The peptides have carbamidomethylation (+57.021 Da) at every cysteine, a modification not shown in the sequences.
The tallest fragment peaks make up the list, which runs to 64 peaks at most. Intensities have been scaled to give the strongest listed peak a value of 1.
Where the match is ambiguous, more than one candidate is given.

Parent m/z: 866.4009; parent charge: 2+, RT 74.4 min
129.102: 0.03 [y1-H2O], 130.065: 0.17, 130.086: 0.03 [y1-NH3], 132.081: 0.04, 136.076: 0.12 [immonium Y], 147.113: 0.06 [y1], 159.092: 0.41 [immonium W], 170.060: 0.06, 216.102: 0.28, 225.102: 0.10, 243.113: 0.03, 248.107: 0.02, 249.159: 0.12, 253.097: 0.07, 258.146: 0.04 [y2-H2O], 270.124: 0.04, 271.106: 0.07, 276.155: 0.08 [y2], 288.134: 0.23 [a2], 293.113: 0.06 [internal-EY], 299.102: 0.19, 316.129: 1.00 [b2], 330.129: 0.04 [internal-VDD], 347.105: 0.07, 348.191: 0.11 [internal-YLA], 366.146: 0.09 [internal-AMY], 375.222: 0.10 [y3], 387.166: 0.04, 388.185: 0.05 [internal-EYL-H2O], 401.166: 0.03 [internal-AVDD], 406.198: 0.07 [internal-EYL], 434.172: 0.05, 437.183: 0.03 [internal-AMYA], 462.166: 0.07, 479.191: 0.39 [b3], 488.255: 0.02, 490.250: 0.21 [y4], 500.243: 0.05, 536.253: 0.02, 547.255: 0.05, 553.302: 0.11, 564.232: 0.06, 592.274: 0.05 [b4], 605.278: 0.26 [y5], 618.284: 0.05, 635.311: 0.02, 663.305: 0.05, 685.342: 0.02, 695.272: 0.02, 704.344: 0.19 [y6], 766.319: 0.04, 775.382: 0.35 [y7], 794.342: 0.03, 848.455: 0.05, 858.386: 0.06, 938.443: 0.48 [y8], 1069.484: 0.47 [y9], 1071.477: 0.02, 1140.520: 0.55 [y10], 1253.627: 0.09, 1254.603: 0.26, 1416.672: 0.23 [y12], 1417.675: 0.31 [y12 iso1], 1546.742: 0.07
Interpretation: WEYLAMYAVDDVEK [almost certain, 99%]
Mods: none
Monoisotopic mass: 1730.7862 Da
Error: +0.6 ppm
Explained intensity: 71%
Bond coverage: 12 of 13
Protein match: Uncharacterized protein (SMACR_08759, A0A8S8ZF92)
Position in protein: 91-104
Taxon: Sordaria macrospora
Neutral mass: 1730.787 Da
Residues whose order the peaks leave open: W1-E2

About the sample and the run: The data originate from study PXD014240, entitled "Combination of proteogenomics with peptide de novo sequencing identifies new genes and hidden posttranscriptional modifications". Material from Sordaria macrospora was analysed. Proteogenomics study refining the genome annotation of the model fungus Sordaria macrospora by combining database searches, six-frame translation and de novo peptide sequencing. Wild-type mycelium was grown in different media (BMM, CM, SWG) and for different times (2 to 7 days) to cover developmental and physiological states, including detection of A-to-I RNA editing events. The sample: strain: R19027 (wild type); genotype: wild type; genome: PRJNA391581; material: mycelium; time: 7 days; medium: BMM liquid medium; method: trypsin digestion, pH 8. The digestion used trypsin.